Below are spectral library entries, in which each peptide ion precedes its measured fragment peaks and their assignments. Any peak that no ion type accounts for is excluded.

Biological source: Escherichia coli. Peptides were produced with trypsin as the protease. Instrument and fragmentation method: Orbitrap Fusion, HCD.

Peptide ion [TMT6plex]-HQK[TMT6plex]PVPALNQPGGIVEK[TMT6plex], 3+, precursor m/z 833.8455
155.081 ... 4 (internal-PG)
169.097 ... 6 (internal-PA)
212.102 ... 12 (internal-PGG)
228.134 ... 3 (internal-LN)
282.181 ... 5 (internal-PAL)
339.240 ... 5 (a1)
367.235 ... 15 (b1)
376.281 ... 38 (y1)
426.782 ... 42 (b3++)
464.789 ... 9 (y7++)
475.308 ... 11 (b4++)
486.329 ... 4 (internal-QK[TMT6plex])
487.313 ... 4 (y2-H2O)
495.293 ... 14 (b2)
505.324 ... 41 (y2)
519.813 ... 10 (y8-H2O++)
524.843 ... 87 (b5++)
554.392 ... 4 (internal-K[TMT6plex]PV)
573.369 ... 8 (b6++)
604.392 ... 49 (y3)
608.888 ... 63 (b7++)
665.429 ... 28 (b8++)
682.449 ... 4 (internal-QK[TMT6plex]PV)
717.476 ... 10 (y4)
722.451 ... 61 (b9++)
774.497 ... 16 (y5)
777.967 ... 8 (b10-NH3++)
786.479 ... 35 (b10++)
824.562 ... 9 (a3)
828.168 ... 9 (precursor-NH3+++)
831.519 ... 29 (y6)
852.556 ... 24 (b3)
883.513 ... 3 (b13-NH3++)
892.027 ... 4 (b13++)
910.560 ... 4 (y7-H2O)
928.571 ... 100 (y7)
949.610 ... 7 (b4)
1020.682 ... 18 (a5)
1038.616 ... 3 (y8-H2O)
1039.603 ... 10 (y8-NH3)
1048.677 ... 26 (b5)
1056.623 ... 4 (y8)
1058.633 ... 6 (y16-NH3++)
1170.671 ... 9 (y9)
1188.770 ... 5 (a7)
1216.766 ... 10 (b7)
1283.754 ... 4 (y10)
1329.852 ... 5 (b8)
1434.818 ... 3 (y12-NH3)
1443.892 ... 10 (b9)
1451.845 ... 9 (y12)
1543.953 ... 3 (a10)
1571.949 ... 5 (b10)
Confidence in the match: 0.99